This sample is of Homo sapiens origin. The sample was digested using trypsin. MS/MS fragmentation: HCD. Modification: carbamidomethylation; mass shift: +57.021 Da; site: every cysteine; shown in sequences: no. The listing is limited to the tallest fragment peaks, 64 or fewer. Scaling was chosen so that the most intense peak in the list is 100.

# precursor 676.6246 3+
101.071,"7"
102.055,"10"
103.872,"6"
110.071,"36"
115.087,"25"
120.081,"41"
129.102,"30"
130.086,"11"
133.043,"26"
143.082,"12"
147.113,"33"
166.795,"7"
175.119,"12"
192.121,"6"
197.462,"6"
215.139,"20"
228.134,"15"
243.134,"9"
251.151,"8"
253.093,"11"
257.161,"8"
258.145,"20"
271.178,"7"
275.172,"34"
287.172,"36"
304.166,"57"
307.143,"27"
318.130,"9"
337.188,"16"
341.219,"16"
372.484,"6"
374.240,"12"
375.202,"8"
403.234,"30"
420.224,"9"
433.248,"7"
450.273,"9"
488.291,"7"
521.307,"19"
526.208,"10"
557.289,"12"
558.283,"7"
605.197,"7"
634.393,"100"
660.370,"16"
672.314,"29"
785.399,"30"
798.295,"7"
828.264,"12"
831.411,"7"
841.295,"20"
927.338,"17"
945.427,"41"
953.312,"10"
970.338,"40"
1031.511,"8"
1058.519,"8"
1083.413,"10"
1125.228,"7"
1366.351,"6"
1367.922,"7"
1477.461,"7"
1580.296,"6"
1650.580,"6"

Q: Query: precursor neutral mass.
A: Using (m/z − 1.00728) × 3, the mass is 2026.852 Da.

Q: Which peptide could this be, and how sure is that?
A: [+43.0058]-VDDHDSEEICLDHLCK 0.99

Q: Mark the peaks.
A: 102.055 immonium E, 110.071 immonium H, 115.087 a_1, 129.102 y_1-H2O, 130.086 y_1-NH3, 133.043 immonium C(cam), 143.082 b_1, 147.113 y_1, 307.143 y_2, 420.224 y_3, 526.208 CLDH internal, 557.289 y_4, 672.314 y_5, 785.399 y_6, 841.295 b_7, 945.427 y_7, 970.338 b_8, 1058.519 y_8, 1083.413 b_9

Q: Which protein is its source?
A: Zinc finger CCCH-type antiviral protein 1 (ZC3HAV1, Q7Z2W4), residues 504 to 519.

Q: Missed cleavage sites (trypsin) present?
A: None present.

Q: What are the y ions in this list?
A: y1, y2, y3, y4, y5, y6, y7 and y8.